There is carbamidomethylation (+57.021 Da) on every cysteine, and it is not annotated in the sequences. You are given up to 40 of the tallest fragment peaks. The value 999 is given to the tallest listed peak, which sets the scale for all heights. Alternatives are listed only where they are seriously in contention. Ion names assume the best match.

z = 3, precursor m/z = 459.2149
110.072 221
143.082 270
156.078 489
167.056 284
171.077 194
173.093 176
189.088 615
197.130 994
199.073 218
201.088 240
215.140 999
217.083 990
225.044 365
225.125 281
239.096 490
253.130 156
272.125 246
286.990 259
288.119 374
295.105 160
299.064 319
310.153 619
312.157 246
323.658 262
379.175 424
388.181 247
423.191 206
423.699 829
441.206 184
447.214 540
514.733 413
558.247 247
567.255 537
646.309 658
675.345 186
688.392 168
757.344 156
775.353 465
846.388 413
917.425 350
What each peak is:
  156.078 y1 +H
  253.130 y2 +P
  310.153 y3 +G
  447.214 y4 +H
  646.309 y6 +AQ
  323.658 y6^2
  775.353 y7 +E
  388.181 y7^2
  846.388 y8 +A
  423.699 y8^2
  917.425 y9 +A
  567.255 y11^2 +SE
  558.247 y5-17
  757.344 y7-18
  379.175 y7-18^2
  514.733 y10-18^2
  225.125 b2-18
  312.157 b3-18
  215.140 a2
  143.082 internal-AA
  173.093 internal-EA-28
  189.088 internal-SE-28
  199.073 internal-SE-18
  201.088 internal-EA
  217.083 internal-SE
  272.125 internal-EAA
  288.119 internal-SEA
  110.072 immonium H
Leading candidate: ELSEAAEAQHGPH 0.99
Elemental formula: C57H86N18O22
Monoisotopic mass: 1374.6164 Da
Cleavages seen: 9 of 12
From protein: Syntaxin-11 (STX11, O75558)
Measured neutral mass: 1374.623 Da
Order not fixed by the main ion series: E1-L2, S3-E4, A8-Q9

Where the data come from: The biological material was derived from Homo sapiens. Fragmentation | HCD.